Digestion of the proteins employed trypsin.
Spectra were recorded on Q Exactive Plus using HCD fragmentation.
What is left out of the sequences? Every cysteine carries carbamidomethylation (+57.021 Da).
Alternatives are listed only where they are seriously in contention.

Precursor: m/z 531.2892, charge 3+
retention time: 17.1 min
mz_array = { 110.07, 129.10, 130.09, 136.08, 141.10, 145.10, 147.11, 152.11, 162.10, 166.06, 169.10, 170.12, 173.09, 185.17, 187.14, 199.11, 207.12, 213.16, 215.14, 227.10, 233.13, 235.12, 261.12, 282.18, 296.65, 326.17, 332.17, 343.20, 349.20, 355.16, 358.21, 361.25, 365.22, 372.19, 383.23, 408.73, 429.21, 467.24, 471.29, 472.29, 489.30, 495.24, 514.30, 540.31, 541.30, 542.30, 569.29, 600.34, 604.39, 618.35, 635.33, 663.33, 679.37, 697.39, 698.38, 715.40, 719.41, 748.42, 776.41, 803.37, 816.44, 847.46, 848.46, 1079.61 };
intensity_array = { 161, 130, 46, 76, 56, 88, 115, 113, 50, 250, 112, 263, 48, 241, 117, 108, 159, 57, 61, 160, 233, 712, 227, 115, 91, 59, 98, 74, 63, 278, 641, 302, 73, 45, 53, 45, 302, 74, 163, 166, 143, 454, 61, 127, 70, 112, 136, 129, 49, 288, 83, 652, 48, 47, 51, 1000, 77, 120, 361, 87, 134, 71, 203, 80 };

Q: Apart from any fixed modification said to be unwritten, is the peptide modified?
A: The answer is yes: hydroxyisobutyrylation on K12.

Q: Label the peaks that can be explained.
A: 110.07: imm(H), 129.10: y1-H2O, 130.09: y1-NH3, 136.08: imm(Y), 141.10: internal PA-CO, 147.11: y1, 169.10: internal PA, 187.14: internal LT-CO, 199.11: internal TP, 207.12: a2, 215.14: internal LT, 227.10: internal PE, 233.13: internal PY-CO, 235.12: b2, 261.12: internal PY, 282.18: internal PAL, 296.65: b5++, 332.17: b3, 343.20: internal QK[+86.0368], 349.20: y5-H2O++, 355.16: internal PEQ, 358.21: y5++, 361.25: y2, 383.23: internal PALT, 408.73: y6++, 429.21: internal PYPA, 467.24: a4, 471.29: y3-H2O, 489.30: y3, 495.24: b4, 540.31: y9-H2O++, 542.30: internal PYPAL, 569.29: internal PEQK[+86.0368], 600.34: y4-H2O, 618.35: y4, 635.33: a6, 663.33: b6, 679.37: y11++, 697.39: y5-H2O, 698.38: y5-NH3, 715.40: y5, 748.42: a7, 776.41: b7, 816.44: y6, 1079.61: y9-H2O

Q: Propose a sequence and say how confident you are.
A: {"PHPYPALTPEQK[+86.0368]K": 0.90}

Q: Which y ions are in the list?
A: y1, y2, y3, y4, y5, y6 and y11.

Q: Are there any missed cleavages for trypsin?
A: Zero missed sites.

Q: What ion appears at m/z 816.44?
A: What appears at m/z 816.44 is y6, namely the last 6 residues (TPEQKK), charge 1+.